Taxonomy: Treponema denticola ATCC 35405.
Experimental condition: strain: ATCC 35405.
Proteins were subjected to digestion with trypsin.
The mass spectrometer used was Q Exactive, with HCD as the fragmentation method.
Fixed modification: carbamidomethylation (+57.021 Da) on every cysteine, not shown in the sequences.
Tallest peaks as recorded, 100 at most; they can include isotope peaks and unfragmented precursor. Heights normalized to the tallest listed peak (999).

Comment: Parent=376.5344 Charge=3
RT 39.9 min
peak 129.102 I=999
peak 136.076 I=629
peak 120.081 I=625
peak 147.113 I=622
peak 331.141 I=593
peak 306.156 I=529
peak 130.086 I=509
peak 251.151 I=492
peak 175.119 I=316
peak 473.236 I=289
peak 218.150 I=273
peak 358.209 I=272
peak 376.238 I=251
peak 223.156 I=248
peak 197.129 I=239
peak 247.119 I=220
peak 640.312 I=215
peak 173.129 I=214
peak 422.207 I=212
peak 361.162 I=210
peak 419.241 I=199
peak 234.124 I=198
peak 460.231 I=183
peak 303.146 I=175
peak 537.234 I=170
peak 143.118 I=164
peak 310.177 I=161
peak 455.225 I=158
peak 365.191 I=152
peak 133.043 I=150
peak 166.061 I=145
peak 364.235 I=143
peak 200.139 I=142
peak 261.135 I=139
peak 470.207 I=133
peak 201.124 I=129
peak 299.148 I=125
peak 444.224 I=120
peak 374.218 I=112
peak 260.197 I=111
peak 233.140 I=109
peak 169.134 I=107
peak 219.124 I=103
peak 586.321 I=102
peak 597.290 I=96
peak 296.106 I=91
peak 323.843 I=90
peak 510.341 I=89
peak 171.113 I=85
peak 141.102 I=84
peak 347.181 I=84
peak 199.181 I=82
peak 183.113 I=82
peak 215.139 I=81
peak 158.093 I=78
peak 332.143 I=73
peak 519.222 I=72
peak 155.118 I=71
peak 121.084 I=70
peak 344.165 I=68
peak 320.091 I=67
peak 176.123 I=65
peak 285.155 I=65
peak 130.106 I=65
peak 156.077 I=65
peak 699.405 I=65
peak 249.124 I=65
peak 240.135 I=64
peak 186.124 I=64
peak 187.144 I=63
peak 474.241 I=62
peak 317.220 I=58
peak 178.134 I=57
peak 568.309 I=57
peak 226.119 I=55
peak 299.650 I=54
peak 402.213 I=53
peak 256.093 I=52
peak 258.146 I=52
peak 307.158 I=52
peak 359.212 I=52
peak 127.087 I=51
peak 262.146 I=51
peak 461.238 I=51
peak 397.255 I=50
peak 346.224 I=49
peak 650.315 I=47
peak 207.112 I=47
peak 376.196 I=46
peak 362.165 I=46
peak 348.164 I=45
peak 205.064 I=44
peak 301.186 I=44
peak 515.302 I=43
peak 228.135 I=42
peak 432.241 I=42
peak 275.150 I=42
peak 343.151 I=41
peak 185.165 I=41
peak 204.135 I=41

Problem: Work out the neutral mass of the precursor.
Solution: Taking the proton mass 1.00728 off the m/z and then multiplying by 3 gives 1126.581 Da.

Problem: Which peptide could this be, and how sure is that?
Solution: NIHILDGM[+15.9949]AK
Probability correct: 0.98

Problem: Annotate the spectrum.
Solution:
y1-18 129.102
y1-17 130.086
y1-18 isotope 130.106
y1 147.113
a2 200.139
y2-17 201.124
y2 218.150
b2 228.135
y3-64 301.186
b3-18 347.181
b3-17 348.164
y4-64 358.209
y4-64 isotope 359.212
b3 365.191
y4 422.207
y5-64 473.236
y5-64 isotope 474.241
y5-18 519.222
y5 537.234
y6-64 586.321
y6 650.315
y7-64 699.405

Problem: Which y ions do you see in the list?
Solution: y1, y2, y4, y5 and y6.